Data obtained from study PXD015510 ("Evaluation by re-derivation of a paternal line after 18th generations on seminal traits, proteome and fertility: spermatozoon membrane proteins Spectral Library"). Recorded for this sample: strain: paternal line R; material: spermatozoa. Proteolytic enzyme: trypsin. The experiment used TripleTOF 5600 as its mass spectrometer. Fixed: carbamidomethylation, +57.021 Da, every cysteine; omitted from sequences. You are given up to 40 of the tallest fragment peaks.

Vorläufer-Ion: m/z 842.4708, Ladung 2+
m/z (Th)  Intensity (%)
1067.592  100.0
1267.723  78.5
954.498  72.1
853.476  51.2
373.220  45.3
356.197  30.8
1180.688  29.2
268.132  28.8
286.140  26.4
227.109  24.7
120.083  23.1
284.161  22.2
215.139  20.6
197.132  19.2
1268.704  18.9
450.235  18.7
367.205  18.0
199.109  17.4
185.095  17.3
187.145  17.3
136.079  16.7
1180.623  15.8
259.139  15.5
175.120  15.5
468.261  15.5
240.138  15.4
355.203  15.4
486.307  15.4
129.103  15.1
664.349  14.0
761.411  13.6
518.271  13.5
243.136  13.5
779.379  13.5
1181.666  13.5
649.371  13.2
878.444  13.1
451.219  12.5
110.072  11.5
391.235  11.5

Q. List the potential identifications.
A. TTTLSILTGFYLPTR
ID confidence: 99%
Other contenders: -

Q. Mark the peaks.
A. {"y9": 1067.592, "y11": 1267.723, "y8": 954.498, "y3": 373.220, "y3-NH3": 356.197, "y10": 1180.688, "b3-H2O": 286.140, "imm F": 120.083, "internal TL": 215.139, "internal PT": 199.109, "b2-H2O": 185.095, "internal TL-CO": 187.145, "b11-H2O": 1180.623, "y2-NH3": 259.139, "y1": 175.120, "y3-H2O": 355.203, "y4": 486.307, "y5": 649.371}

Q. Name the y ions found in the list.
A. y1, y3, y4, y5, y8, y9, y10 and y11.

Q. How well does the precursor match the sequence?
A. Error +1.6 ppm vs. calculated m/z 842.4694.